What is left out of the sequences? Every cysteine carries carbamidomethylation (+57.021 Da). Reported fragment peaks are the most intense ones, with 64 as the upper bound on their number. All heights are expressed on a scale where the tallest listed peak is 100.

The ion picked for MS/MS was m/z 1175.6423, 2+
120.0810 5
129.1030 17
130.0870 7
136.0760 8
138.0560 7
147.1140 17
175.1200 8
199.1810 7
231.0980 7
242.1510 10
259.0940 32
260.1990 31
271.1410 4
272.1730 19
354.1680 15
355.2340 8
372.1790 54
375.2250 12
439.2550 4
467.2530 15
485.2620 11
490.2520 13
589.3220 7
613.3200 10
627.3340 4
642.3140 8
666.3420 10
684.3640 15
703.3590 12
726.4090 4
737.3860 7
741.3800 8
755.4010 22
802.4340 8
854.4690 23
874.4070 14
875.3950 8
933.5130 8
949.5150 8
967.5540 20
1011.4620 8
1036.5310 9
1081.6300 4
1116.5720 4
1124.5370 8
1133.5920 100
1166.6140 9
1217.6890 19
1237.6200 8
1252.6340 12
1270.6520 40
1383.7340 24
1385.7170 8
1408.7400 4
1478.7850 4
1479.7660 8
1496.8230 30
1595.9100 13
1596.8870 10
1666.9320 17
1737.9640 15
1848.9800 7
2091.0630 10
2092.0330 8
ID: EELIQAAVLLHPSFVNVDDIK
Conf.: very high, 99%
Formula: C107H172N26O33; Theoretical neutral mass: 2349.2580 Da; Matched intensity: 80%; Cleavages seen: 19 of 20; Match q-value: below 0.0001; Neutral mass: 2349.270 Da; Stretches of unproven order: none
Fragment assignments: y10 = 1133.5920 | b3 = 372.1790 | y11 = 1270.6520 | b2 = 259.0940 | y2 = 260.1990 | y13 = 1496.8230 | y12 = 1383.7340 | b8 = 854.4690 | b7 = 755.4010 | b9 = 967.5540 | b11 = 1217.6890 | y1-H2O = 129.1030 | y1 = 147.1140 | y15 = 1666.9320 | b6 = 684.3640 | b4-H2O = 467.2530 | b3-H2O = 354.1680 | y16 = 1737.9640 | y14 = 1595.9100 | y4 = 490.2520 | y3 = 375.2250 | y6 = 703.3590 | y11-H2O = 1252.6340 | b4 = 485.2620 | int. IQ = 242.1510 | b5 = 613.3200 | b19 = 2091.0630 | b6-H2O = 666.3420 | y9 = 1036.5310 | int. LIQ = 355.2340 | y8 = 949.5150 | y7 = 802.4340 | y17^2+ = 933.5130 | y5 = 589.3220 | b7-H2O = 737.3860 | y1-NH3 = 130.0870 | y17-NH3 = 1848.9800 | a2 = 231.0980 | immonium F = 120.0810 | int. QAA = 271.1410 | y10-NH3 = 1116.5720

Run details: The origin of the sample is Arabidopsis thaliana. Conditions of this sample: strain: Col-0; genotype: wild type; material: seedlings (cotyledons); treatment: lincomycin; time: 6 days after sowing; extract: soluble protein fraction. The protein sample was treated with trypsin for digestion. Acquisition instrument: Q Exactive.